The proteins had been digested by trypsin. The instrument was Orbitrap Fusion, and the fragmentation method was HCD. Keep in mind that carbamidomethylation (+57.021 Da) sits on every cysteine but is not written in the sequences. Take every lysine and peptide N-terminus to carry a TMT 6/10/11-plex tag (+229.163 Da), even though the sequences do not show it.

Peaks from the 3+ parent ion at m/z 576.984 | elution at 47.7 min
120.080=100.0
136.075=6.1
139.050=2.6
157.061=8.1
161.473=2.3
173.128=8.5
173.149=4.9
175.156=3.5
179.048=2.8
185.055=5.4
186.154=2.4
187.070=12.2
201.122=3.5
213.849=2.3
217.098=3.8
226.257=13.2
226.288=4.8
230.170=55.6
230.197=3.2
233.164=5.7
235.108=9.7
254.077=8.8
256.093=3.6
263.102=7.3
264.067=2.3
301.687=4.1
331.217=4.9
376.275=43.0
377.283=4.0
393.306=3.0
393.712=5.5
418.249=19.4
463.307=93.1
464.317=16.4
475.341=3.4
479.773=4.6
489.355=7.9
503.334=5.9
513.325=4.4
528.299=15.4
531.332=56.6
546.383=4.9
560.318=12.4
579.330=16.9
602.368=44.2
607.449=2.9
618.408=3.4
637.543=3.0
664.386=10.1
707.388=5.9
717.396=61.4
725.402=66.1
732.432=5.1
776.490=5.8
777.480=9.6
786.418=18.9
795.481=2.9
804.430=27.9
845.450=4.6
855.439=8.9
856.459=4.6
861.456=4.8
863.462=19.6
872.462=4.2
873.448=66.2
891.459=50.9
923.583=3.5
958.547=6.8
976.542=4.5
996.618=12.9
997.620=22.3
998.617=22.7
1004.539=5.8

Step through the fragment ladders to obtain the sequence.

The precursor has m/z 576.984 and charge 3+, which gives a neutral mass of 1727.930 Da.

y series, C-terminal residue first, counted from water plus a proton (19.018):
y1 376.275: +357.257 = K(+229.16)
y2 463.307: +87.032 = S
y4 725.402: +262.095 = possibly D + F, or M + M (order not shown)
Step from the final y ion to the whole peptide (MH+): 1003.54 = a gap, not read here

Reading the b ions from the N-terminus, with a proton (1.007) as the start:
b1 331.217: +330.210 = T with the terminal +229.16
b2 418.249: +87.032 = S
b3 531.332: +113.083 = L/I
b4 602.368: +71.036 = A
b5 717.396: +115.028 = D
b6 804.430: +87.034 = S
b7 891.459: +87.029 = S
b8 1004.539: +113.080 = L/I

Reading, N- to C-terminus: TSLADSSL<gap 262.095>SK (unresolved stretches are given as masses). L is written for L/I.

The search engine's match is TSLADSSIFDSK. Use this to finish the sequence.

262.095 = FD (calculated 262.095)
Its calculated mass is 1727.935 Da, and the precursor gives 1727.930.

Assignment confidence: 0.99
Fragment assignments: 376.275 -> y1, 463.307 -> y2, 725.402 -> y4, 331.217 -> b1, 418.249 -> b2, 531.332 -> b3, 602.368 -> b4, 717.396 -> b5, 804.430 -> b6, 891.459 -> b7, 1004.539 -> b8, 560.318 -> y3-H2O, 707.388 -> y4-H2O, 513.325 -> b3-H2O, 786.418 -> b6-H2O, 873.448 -> b7-H2O, 503.334 -> a3, 863.462 -> a7, 173.128 -> int(SL-CO), 187.070 -> int(AD), 201.122 -> int(SL), 235.108 -> int(FD-CO), 263.102 -> int(FD), 120.080 -> F immonium, 230.170 -> whole tag